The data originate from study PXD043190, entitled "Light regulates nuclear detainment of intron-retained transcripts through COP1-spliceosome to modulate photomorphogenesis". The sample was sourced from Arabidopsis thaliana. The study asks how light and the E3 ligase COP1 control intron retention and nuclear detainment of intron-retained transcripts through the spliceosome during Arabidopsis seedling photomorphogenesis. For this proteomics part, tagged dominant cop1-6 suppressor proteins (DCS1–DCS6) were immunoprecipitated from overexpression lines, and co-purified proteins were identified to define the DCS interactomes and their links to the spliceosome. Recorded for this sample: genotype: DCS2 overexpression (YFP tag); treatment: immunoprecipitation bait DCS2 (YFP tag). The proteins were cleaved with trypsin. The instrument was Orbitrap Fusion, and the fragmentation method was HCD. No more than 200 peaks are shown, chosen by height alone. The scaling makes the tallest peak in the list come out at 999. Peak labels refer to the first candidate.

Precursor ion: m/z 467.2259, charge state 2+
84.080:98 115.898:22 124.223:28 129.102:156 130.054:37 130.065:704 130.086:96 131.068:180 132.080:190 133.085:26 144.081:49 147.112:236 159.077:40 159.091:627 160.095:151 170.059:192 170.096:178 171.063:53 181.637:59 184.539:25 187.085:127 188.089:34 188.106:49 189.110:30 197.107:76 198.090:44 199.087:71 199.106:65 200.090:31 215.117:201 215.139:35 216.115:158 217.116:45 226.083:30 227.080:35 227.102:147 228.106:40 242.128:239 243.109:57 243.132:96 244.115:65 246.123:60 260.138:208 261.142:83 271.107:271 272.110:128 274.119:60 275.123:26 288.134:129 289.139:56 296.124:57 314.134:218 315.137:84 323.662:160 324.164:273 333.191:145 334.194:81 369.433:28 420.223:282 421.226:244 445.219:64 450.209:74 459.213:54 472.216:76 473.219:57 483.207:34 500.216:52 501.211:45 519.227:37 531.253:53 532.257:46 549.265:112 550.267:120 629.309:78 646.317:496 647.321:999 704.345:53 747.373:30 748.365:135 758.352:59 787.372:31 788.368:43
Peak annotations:
immonium K-17	84.080
y1-18	129.102
y1-17	130.086
y1	147.112
immonium W	159.091
immonium W iso1	160.095
a2	260.138
a2 iso1	261.142
b2	288.134
b2 iso1	289.139
PES-18 internal	296.124
PES internal	314.134
PES internal iso1	315.137
y5^2+	323.662
y2	333.191
y3	420.223
PESW internal	500.216
y4-18	531.253
y4	549.265
y5	646.317
Plausible peptides:
* WTPESWK (prob. 0.99)
Mass error: -2.1 ppm | Share of listed intensity explained: 34% | Observed mass: 932.437 Da | Stretches of unproven order: W1-T2